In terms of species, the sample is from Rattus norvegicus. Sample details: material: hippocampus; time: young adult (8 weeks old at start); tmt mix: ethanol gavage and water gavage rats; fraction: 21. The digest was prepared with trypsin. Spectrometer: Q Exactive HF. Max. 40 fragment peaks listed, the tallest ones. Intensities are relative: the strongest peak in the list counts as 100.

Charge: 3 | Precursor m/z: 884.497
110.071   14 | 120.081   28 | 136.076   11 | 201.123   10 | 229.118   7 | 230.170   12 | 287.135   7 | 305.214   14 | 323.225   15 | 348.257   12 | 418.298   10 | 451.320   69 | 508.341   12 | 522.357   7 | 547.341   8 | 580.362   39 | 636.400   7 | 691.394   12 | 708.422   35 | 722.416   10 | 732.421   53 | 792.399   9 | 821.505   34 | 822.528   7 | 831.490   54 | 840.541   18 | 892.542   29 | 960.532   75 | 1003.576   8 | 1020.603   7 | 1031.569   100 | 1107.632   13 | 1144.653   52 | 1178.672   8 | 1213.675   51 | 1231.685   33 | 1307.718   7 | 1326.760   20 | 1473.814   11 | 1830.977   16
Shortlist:
1. (tmtpro)-LEGQVEALSLEASQALQEK(tmtpro) | 99%
Elemental formula: C103[13C]14H197N25[15N]4O39; Calculated monoisotopic mass: 2650.4675 Da; Bonds covered: 17 of 18; Neutral mass: 2650.469 Da; Order not fixed by the main ion series: G3-Q4
Ions assigned: 1031.569 b7+, 960.532 b6+, 451.320 y1+, 831.490 b5+, 732.421 b4+, 1144.653 b8+, 1213.675 b9-H2O+, 580.362 y2+, 708.422 y3+, 821.505 y4+, 1231.685 b9+, 892.542 y5+, 1326.760 b10-H2O+, 1830.977 b15+, 305.214 cleaved tag, 1107.632 y7+, 691.394 y3-NH3+, 1473.814 b11+, 201.123 int. LS, 418.298 b1+, 547.341 b2+, 1178.672 y8+, 1003.576 y6-NH3+, 1020.603 y6+, 287.135 int. ASQ, 1307.718 y9+, 229.118 int. VE